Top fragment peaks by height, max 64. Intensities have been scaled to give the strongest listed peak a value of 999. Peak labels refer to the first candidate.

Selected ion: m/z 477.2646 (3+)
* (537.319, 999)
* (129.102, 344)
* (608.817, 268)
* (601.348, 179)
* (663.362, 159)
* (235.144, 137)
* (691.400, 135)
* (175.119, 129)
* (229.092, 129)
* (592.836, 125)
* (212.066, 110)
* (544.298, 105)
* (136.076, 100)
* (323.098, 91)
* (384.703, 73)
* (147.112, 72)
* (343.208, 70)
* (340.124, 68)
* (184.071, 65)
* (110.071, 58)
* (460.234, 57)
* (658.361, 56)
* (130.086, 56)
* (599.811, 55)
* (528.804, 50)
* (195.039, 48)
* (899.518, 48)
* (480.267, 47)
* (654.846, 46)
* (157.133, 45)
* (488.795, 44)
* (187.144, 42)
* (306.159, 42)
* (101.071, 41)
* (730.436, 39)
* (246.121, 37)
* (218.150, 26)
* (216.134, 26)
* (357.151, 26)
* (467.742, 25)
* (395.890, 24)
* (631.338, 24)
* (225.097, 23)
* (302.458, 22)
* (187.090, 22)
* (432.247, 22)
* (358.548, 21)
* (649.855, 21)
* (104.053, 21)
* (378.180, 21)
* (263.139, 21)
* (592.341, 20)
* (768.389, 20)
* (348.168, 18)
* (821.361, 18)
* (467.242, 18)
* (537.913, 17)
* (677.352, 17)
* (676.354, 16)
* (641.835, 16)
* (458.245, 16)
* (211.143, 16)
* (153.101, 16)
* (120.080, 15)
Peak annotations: 101.07 = imm. Q | 110.07 = imm. H | 175.12 = y1+ | 211.14 = int PL | 212.07 = b2-NH3+ | 229.09 = b2+ | 340.12 = b3-NH3+ | 343.21 = y3+ | 357.15 = b3+ | 358.55 = y9+++ | 432.25 = y7++ | 467.24 = b8-NH3++ | 480.27 = y4+ | 488.80 = y8++ | 528.80 = y9-NH3++ | 537.32 = y9++ | 592.84 = y10-NH3++ | 601.35 = y10++ | 649.86 = y11-NH3++
Possible peptides:
  NNQPLLNRHPAR (confidence 0.99)
Elemental formula: C60H100N24O17 | Mass error: +1.5 ppm | Share of listed intensity explained: 46% | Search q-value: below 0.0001 | Neutral mass: 1428.772 Da | Order not shown by the fragments: L6-R8, P10-A11

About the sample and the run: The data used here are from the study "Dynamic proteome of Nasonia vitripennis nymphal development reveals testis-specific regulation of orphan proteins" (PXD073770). Derived from Nasonia vitripennis. Digestion: trypsin. The mass spectrometer was Q Exactive HF.